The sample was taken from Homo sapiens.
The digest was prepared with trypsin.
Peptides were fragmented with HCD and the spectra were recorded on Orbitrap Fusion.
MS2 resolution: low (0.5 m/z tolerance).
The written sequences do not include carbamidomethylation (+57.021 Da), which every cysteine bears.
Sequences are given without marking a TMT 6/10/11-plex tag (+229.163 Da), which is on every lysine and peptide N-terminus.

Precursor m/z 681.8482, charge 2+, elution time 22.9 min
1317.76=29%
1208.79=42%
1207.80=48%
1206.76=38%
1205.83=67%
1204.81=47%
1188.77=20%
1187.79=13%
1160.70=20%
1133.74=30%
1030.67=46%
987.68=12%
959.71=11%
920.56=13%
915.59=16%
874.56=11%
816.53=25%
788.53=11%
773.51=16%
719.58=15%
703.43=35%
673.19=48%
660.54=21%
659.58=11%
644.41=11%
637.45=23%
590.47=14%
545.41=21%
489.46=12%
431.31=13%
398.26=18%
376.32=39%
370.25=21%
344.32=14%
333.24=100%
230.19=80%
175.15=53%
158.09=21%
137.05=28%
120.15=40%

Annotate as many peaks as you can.
y1 at 175.15, y3 at 333.24, y6 at 660.54, b4 at 703.43, b5 at 816.53, b6 at 915.59, b7 at 1030.67, b9 at 1188.77, y1-NH3 at 158.09, y4-NH3 at 431.31, a5 at 788.53, a9 at 1160.70, prec-H2O 2+ at 673.19

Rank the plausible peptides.
PSCEIVDGTR (99%)

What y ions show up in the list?
y1, y3 and y6.

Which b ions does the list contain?
b4, b5, b6, b7 and b9.

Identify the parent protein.
Golgi-specific brefeldin A-resistance guanine nucleotide exchange factor 1 (GBF1, Q92538), residues 612 to 621.